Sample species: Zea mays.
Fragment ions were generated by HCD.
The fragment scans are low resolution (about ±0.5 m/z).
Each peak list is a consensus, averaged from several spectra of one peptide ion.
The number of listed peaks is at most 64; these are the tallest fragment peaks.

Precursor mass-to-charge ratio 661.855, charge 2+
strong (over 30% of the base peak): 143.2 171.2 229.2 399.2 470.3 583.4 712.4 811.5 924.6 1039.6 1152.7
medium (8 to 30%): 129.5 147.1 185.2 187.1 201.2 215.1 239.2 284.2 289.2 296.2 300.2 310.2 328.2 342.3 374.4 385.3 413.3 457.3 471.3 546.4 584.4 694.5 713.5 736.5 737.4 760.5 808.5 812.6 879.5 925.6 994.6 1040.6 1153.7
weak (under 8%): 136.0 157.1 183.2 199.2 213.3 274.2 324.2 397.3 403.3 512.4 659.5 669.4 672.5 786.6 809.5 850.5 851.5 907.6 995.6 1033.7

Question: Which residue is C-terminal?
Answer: It is lysine (K).

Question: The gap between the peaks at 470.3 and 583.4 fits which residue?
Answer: The match is leucine or isoleucine (L/I): gap 113.1, residue mass 113.1.

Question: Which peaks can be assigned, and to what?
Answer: 147.1 [y1 +K]; 310.2 [y2 +Y]; 470.3 [y3 +C[Carbamidomethyl]]; 583.4 [y4 +L]; 712.4 [y5 +E]; 811.5 [y6 +V]; 924.6 [y7 +I]; 1039.6 [y8 +D]; 1152.7 [y9 +I]; 171.2 [b2 +AV]; 284.2 [b3 +I]; 399.2 [b4 +D]; 512.4 [b5 +I]; 694.5 [y5-H2O]; 397.3 [y6-H2O++]; 907.6 [y7-NH3]; 143.2 [a2]; 136.0 [Imm-Y]; 471.3 [y3 isotope]; 584.4 [y4 isotope]; 713.5 [y5 isotope]; 812.6 [y6 isotope]; 925.6 [y7 isotope]; 1040.6 [y8 isotope]; 1153.7 [y9 isotope]

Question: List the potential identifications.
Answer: AVIDIVELC[Carbamidomethyl]YK
P(correct): 99%

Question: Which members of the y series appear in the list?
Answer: y1, y2, y3, y4, y5, y6, y7, y8 and y9.